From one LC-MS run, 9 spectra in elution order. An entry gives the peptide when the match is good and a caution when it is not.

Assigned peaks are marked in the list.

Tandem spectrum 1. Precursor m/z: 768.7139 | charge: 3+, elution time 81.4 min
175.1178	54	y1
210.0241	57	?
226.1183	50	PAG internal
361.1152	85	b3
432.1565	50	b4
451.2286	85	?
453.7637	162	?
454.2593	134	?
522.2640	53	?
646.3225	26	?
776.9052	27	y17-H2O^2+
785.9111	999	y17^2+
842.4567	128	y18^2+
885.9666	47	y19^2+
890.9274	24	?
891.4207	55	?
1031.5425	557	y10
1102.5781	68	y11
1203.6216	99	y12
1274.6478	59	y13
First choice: MDNATSLPAGAATAPAAEKTTASR as its M+1 isotope
Confidence in the match: strong
Alternatives: n/a
Backbone bonds with an ion: 10 of 23 | Protein: Alpha-ketoglutarate permease (kgtP, Q88N16) | Location: 1-24 | Taxon: Pseudomonas putida | Observed mass: 2303.120 Da (M+1 peak) | Residues the ladder does not order: M1-N3, P8-A11, P15-S23

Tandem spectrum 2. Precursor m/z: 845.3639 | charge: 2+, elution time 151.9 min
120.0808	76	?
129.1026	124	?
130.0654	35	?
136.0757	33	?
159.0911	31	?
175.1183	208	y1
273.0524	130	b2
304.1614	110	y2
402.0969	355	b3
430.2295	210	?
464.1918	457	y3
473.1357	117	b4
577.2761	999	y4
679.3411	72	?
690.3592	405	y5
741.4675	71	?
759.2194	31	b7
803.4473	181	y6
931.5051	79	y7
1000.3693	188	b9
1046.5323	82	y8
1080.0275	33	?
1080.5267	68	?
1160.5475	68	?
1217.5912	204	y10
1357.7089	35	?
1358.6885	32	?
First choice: C[Pyro-carbamidomethyl]EEAGNDQLILC[Carbamidomethyl]ER
Confidence in the match: moderate
Alternatives: n/a
Observed mass: 1688.713 Da

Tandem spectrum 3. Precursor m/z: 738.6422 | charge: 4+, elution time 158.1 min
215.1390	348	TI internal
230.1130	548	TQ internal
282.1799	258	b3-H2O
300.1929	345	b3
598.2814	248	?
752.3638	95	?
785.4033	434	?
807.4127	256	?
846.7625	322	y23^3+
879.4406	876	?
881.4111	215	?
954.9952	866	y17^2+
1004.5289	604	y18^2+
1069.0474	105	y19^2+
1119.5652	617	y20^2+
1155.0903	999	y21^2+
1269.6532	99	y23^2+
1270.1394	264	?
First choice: VVTITQATEVGTVYRPDELKAISATC[Carbamidomethyl]K as its M+1 isotope
Confidence in the match: weak
Alternatives: VVTLTQATEVGTVYRPDELKAISATC[Carbamidomethyl]K as its M+1 isotope - very weak; VVTITQATEVGSVYRPEELKAISATC[Carbamidomethyl]K as its M+1 isotope - very weak; VVTITQ[Deamidated]ATEVGTVYRPDELKAISATC[Carbamidomethyl]K - very weak
Observed mass: 2950.540 Da (M+1 peak)

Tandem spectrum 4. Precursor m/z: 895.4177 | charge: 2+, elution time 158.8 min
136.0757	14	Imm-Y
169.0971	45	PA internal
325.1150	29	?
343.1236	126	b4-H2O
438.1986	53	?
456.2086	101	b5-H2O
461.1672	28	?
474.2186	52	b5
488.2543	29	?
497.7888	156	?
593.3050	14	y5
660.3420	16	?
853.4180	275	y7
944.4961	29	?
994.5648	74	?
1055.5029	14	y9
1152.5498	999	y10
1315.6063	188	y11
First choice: DGSTLYPAMPYPSYAR as its M+1 isotope
Confidence in the match: strong
Alternatives: n/a
Backbone bonds with an ion: 5 of 15 | Protein: Gluconate 2-dehydrogenase cytochrome c subunit (PP_3382, Q88HH6) | Location: 97-112 | Taxon: Pseudomonas putida | Observed mass: 1788.821 Da (M+1 peak) | Residues the ladder does not order: D1-L5, A8-M9, P10-Y11, P12-R16

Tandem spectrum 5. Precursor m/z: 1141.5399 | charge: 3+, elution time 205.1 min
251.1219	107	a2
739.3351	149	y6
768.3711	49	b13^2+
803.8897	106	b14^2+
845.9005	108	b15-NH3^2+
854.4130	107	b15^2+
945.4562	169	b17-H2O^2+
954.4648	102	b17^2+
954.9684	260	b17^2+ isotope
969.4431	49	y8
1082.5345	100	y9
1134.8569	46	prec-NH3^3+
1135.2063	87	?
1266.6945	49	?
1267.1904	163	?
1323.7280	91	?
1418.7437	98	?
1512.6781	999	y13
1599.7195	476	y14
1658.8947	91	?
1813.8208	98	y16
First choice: FMSGNQYVKETLHATLSPSMDIMVSSNFER as its M+3 isotope
Confidence in the match: strong
Alternatives: n/a
Backbone bonds with an ion: 8 of 29 | Protein: Threonine synthase (thrC, Q88MU7) | Location: 289-318 | Taxon: Pseudomonas putida | Observed mass: 3421.598 Da (M+3 peak) | Residues the ladder does not order: F1-H13, P18-D21, M23-V24, S25-R30

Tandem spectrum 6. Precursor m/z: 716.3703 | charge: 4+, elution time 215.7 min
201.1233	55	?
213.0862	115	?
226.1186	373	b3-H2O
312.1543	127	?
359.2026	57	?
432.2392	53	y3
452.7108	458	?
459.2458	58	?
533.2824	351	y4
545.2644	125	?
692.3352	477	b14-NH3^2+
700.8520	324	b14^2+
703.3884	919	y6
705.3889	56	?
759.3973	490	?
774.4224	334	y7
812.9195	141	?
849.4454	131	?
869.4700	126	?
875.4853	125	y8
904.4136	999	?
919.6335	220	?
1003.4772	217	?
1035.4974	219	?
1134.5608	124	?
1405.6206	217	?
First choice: ATAFTLAPQGFSHAEAATLTTAGLTAWR as its M+1 isotope
Confidence in the match: weak
Alternatives: n/a
Observed mass: 2861.452 Da (M+1 peak)

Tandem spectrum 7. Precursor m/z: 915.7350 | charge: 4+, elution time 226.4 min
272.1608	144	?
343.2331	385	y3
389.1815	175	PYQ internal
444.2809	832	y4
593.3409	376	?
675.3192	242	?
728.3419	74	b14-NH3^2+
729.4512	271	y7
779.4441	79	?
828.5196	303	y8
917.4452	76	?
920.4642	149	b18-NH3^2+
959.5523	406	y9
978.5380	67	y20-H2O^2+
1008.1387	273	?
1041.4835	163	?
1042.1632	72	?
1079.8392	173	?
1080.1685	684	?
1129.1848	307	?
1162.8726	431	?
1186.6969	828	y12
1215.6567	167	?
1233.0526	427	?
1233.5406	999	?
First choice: QRPWYGAAANAGQTVLTAPYQGAVGGLMVTIATPVK as its M+2 isotope
Confidence in the match: weak
Alternatives: QRPWYGAAAN[Deamidated]AGQTVLTAPYQGAVGGLMVTIATPVK as its M+1 isotope - very weak
Observed mass: 3658.911 Da (M+2 peak)

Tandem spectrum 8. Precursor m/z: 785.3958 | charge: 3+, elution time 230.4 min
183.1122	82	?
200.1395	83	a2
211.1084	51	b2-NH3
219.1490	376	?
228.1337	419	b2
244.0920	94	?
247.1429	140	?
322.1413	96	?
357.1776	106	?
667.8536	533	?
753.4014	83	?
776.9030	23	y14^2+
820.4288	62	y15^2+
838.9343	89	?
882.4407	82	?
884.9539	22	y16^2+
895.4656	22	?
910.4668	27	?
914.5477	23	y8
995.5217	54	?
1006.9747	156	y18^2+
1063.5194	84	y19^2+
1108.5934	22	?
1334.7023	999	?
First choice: LNLDEESASDDLHAVFSHLLK as its M+1 isotope
Confidence in the match: strong
Alternatives: n/a
Backbone bonds with an ion: 6 of 20 | Protein: Transcriptional regulator, GntR family (PP_4283, Q88F16) | Location: 223-243 | Taxon: Pseudomonas putida | Observed mass: 2353.166 Da (M+1 peak) | Residues the ladder does not order: L1-N2, D4-E5, A8-H13, A14-K21

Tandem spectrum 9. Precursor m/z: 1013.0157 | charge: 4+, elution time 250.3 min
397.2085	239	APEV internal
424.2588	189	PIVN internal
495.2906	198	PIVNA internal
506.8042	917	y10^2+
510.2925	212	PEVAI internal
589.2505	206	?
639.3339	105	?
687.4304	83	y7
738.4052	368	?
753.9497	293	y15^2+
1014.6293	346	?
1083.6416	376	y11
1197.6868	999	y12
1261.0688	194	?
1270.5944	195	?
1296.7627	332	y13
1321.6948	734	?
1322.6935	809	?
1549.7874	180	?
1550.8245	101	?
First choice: LSADDM[Oxidation]QGAC[Carbamidomethyl]FTISSLGHIGGTGFTPIVNAPEVAILGVSK as its M+2 isotope
Confidence in the match: weak
Alternatives: n/a
Observed mass: 4048.034 Da (M+2 peak)

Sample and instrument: The sample derives from Pseudomonas putida KT2440. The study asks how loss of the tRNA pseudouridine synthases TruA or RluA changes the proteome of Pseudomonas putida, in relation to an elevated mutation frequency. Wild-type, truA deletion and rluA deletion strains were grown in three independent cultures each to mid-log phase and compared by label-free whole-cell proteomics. Sample conditions: strain: PaW85 (KT2440 isogenic); material: whole cells; genotype: wild type; medium: M9 glucose + casamino acids; time: mid-log phase. Peptides were generated by digestion with trypsin. Spectra were acquired on LTQ Orbitrap XL.